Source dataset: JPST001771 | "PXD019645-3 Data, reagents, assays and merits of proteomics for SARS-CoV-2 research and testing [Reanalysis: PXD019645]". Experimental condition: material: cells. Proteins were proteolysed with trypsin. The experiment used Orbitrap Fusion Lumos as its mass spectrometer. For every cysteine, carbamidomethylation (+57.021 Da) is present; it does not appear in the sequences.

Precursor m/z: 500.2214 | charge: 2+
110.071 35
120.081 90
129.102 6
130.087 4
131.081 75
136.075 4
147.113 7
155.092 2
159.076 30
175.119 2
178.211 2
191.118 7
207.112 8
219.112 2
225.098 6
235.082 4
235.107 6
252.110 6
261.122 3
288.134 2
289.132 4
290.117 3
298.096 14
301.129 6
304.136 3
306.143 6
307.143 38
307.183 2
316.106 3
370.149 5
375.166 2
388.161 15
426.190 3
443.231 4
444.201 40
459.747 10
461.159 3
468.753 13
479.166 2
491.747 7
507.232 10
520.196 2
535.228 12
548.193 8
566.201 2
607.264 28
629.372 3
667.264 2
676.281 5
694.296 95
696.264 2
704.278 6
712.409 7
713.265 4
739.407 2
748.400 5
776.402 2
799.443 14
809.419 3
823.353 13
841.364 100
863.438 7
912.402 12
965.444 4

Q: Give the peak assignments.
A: imm H at 110.071 | imm F at 120.081 | y1-H2O at 129.102 | y1-NH3 at 130.087 | a2 at 131.081 | imm Y at 136.075 | y1 at 147.113 | b2 at 159.076 | internal-AF-CO at 191.118 | internal-FS-CO at 207.112 | internal-AF at 219.112 | internal-FS at 235.107 | b3-H2O at 288.134 | y2-H2O at 289.132 | y2-NH3 at 290.117 | internal-HC at 298.096 | internal-YH at 301.129 | y4²⁺ at 304.136 | b3 at 306.143 | y2 at 307.143 | internal-SYH-H2O at 370.149 | b4-H2O at 375.166 | internal-SYH at 388.161 | y3-H2O at 426.190 | y3 at 444.201 | internal-YHC at 461.159 | internal-FSYH at 535.228 | internal-SYHC at 548.193 | y4 at 607.264 | y5-H2O at 676.281 | y5 at 694.296 | y6-H2O at 823.353 | y6 at 841.364 | y7 at 912.402

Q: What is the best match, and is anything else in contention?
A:
1. SAFSYHCK 0.99